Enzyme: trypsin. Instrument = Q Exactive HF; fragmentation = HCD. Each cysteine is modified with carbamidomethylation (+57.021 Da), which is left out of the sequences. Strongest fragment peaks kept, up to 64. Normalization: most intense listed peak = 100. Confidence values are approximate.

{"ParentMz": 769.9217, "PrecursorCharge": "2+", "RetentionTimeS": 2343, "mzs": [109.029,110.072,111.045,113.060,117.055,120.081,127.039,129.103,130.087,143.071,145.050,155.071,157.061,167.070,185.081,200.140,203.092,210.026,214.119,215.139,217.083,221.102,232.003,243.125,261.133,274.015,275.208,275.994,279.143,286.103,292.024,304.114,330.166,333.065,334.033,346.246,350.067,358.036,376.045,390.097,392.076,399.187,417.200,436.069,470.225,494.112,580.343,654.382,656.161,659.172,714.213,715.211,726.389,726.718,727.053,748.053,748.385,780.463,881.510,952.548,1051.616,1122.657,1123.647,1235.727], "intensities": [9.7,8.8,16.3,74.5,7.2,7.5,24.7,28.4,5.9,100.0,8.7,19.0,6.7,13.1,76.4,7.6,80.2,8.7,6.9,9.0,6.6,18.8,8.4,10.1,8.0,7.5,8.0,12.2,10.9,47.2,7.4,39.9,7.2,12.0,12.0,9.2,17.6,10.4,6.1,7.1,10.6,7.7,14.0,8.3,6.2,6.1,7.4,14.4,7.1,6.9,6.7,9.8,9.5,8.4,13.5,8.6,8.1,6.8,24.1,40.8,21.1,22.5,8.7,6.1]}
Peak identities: 275.208 y2, 346.246 y3, 580.343 y5, 780.463 y7, 881.510 y8, 952.548 y9, 1051.616 y10, 1122.657 y11, 1235.727 y12, 304.114 b3, 417.200 b4, 129.103 y1-H2O, 130.087 y1-NH3, 157.061 b2-H2O, 286.103 b3-H2O, 399.187 b4-H2O, 470.225 b5-H2O, 330.166 internal SEL
Top candidate: SSELAVATTVAYAKK
ID confidence: almost certain, 99%
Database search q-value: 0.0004 | Observed mass: 1537.829 Da | Order not shown by the fragments: S1-E3, T9-V10, A11-Y12